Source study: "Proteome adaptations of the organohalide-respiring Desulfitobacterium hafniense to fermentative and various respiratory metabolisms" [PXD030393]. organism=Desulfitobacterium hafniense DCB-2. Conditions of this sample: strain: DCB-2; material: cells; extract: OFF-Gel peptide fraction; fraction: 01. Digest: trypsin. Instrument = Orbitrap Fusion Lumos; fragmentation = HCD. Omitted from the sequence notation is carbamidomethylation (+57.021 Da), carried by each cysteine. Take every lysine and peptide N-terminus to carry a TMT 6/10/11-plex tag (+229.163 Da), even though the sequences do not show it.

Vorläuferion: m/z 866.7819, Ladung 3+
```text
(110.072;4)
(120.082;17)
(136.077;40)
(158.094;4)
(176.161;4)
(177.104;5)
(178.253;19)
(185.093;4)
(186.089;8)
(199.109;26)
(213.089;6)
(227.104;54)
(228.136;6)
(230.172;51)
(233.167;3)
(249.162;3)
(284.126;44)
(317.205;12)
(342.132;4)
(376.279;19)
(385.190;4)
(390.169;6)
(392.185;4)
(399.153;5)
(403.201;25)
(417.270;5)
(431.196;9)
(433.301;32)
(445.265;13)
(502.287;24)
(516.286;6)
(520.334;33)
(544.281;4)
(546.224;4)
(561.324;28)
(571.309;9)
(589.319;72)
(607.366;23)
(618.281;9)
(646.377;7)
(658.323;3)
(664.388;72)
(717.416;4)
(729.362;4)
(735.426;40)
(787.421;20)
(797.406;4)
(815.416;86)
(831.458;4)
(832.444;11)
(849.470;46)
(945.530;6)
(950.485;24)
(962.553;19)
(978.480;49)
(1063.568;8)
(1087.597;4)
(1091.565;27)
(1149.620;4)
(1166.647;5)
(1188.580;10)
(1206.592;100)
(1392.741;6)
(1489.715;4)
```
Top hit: SQGSPEYLDPEGFLNAGSSGK - firm, 99%
Mods: only the fixed ones
Calculated mass: 2597.3015 Da
Mass error: +8.6 ppm
Bond coverage: 18 of 20
Source protein: Cell divisionFtsK/SpoIIIE (Dhaf_2954, B8FYQ4)
Position in protein: 778-798
Protein's organism: Desulfitobacterium hafniense
Fragment assignments:
```text
(110.072;4) [unknown]
(120.082;17) [immonium F]
(136.077;40) [immonium Y]
(158.094;4) [internal QG-CO]
(176.161;4) [unknown]
(177.104;5) [unknown]
(178.253;19) [unknown]
(185.093;4) [internal SP]
(186.089;8) [internal QG]
(199.109;26) [internal PE-CO]
(213.089;6) [internal DP]
(227.104;54) [internal PE]
(228.136;6) [internal LN]
(230.172;51) [intact tag]
(233.167;3) [unknown]
(249.162;3) [unknown]
(284.126;44) [internal PEG]
(317.205;12) [b1]
(342.132;4) [internal DPE]
(376.279;19) [y1]
(385.190;4) [unknown]
(390.169;6) [internal PEY]
(392.185;4) [internal YLD]
(399.153;5) [internal DPEG]
(403.201;25) [unknown]
(417.270;5) [a2]
(431.196;9) [internal PEGF]
(433.301;32) [y2]
(445.265;13) [b2]
(502.287;24) [b3]
(516.286;6) [unknown]
(520.334;33) [y3]
(544.281;4) [internal PEGFL]
(546.224;4) [unknown]
(561.324;28) [a4]
(571.309;9) [b4-H2O]
(589.319;72) [b4]
(607.366;23) [y4]
(618.281;9) [internal PEYLD]
(646.377;7) [y5-H2O]
(658.323;3) [internal PEGFLN]
(664.388;72) [y5]
(717.416;4) [y6-H2O]
(729.362;4) [unknown]
(735.426;40) [y6]
(787.421;20) [a6]
(797.406;4) [b6-H2O]
(815.416;86) [b6]
(831.458;4) [y7-H2O]
(832.444;11) [y7-NH3]
(849.470;46) [y7]
(945.530;6) [y8-NH3]
(950.485;24) [a7]
(962.553;19) [y8]
(978.480;49) [b7]
(1063.568;8) [a8]
(1087.597;4) [unknown]
(1091.565;27) [b8]
(1149.620;4) [y10-NH3]
(1166.647;5) [y10]
(1188.580;10) [b9-H2O]
(1206.592;100) [b9]
(1392.741;6) [y12]
(1489.715;4) [b12]
```